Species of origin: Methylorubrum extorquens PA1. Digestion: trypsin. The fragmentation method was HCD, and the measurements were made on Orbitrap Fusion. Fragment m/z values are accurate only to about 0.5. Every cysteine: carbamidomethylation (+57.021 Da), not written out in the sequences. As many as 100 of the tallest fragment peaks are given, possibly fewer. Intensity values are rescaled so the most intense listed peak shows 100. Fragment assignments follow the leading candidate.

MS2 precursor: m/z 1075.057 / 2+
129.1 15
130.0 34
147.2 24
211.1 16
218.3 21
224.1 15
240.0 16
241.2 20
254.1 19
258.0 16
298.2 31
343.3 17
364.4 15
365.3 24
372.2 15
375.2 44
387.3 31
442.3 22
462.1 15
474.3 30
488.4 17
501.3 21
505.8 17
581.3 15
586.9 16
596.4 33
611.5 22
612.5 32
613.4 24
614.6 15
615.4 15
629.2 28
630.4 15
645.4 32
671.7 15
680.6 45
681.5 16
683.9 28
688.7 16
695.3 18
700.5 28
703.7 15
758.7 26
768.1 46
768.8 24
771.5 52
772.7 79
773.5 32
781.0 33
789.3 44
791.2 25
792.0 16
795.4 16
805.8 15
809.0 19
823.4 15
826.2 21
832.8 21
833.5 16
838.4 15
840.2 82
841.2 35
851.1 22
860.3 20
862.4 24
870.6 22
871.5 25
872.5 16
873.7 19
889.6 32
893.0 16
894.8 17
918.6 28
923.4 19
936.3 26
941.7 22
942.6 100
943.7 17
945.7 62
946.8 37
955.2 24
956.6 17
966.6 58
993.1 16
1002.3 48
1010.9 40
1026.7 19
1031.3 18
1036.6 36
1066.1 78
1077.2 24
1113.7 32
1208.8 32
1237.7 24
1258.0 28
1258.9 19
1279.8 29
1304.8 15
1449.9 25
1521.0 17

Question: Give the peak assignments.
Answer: 147.2 y1 | 218.3 y2 | 581.3 y5 | 680.6 y6 | 795.4 y7 | 1036.6 y9 | 1208.8 y11 | 1279.8 y12 | 1449.9 y14 | 1521.0 y15 | 889.6 y17^2+ | 372.2 b3 | 501.3 b4 | 700.5 b6 | 870.6 b8 | 941.7 b9 | 1113.7 b11 | 966.6 b18^2+ | 1002.3 b19^2+ | 611.5 b5-H2O | 612.5 b5-NH3 | 1066.1 p-H2O^2+ | 681.5 y6 iso1

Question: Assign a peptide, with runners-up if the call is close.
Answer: LEEEKAGIAGDIKDVYAEAK (confidence 99%)

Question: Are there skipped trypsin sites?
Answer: 2 missed, following K5 and K13.

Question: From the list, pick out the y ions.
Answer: y1, y2, y5, y6, y7, y9, y11, y12, y14, y15 and y17.